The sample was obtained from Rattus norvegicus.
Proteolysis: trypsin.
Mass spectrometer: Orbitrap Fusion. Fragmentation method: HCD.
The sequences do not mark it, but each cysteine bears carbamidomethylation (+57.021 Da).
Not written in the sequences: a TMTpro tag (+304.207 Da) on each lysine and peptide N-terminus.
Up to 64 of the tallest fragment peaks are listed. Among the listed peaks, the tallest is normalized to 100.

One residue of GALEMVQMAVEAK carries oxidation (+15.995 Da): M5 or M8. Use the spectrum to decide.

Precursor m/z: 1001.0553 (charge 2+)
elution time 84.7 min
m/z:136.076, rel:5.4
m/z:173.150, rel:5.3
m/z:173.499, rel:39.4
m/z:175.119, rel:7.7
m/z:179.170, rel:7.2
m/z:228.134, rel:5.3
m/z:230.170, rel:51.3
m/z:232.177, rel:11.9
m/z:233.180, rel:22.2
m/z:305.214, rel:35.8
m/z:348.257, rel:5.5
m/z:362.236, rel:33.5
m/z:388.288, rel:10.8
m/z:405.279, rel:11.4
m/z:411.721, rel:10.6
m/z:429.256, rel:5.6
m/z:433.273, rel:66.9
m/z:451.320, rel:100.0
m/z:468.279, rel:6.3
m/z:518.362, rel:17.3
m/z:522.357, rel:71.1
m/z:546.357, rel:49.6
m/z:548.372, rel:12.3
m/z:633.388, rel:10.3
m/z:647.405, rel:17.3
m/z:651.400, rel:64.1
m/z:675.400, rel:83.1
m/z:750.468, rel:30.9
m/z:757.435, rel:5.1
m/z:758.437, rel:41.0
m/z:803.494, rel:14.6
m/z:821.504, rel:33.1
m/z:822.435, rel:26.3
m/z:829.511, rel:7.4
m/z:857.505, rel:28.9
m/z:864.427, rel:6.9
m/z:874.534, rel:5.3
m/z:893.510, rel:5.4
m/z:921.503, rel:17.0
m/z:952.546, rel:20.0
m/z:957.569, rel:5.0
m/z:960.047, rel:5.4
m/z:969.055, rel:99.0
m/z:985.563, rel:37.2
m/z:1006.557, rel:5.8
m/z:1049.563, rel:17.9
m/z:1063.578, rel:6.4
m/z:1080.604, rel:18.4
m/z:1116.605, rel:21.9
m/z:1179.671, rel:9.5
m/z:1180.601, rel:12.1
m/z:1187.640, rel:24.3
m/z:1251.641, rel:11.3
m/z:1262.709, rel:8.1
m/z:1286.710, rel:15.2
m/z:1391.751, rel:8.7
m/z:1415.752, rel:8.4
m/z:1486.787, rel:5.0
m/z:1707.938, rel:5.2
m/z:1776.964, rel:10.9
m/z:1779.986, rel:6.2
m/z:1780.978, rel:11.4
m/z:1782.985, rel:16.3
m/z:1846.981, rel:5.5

Ion evidence (b5 at 822.435, y6 at 952.546 and y7 at 1080.604) fits M5, not M8. Position of the modification: M5. Written out: GALEM[+15.9949]VQMAVEAK.

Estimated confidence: 99%
Labelled peaks:
ion	m/z
y1	451.320
prec-CH4SO 2+	969.055
b4	675.400
y2	522.357
b2	433.273
y3	651.400
b3	546.357
b5-CH4SO	758.437
b7-CH4SO	985.563
whole tag	305.214
b1	362.236
y5	821.504
y4	750.468
b6-CH4SO	857.505
b5	822.435
b9-CH4SO	1187.640
b8-CH4SO	1116.605
y6	952.546
y7	1080.604
b7	1049.563
a4	647.405
a3	518.362
b6	921.503
b10-CH4SO	1286.710
y5-H2O	803.494
b8	1180.601
a2	405.279
b9	1251.641
y3-H2O	633.388
y8	1179.671
y10-CH4SO	1391.751
b11-CH4SO	1415.752
y9-CH4SO	1262.709
y7-NH3	1063.578
a6	893.510
int(VQ)	228.134
b12-CH4SO	1486.787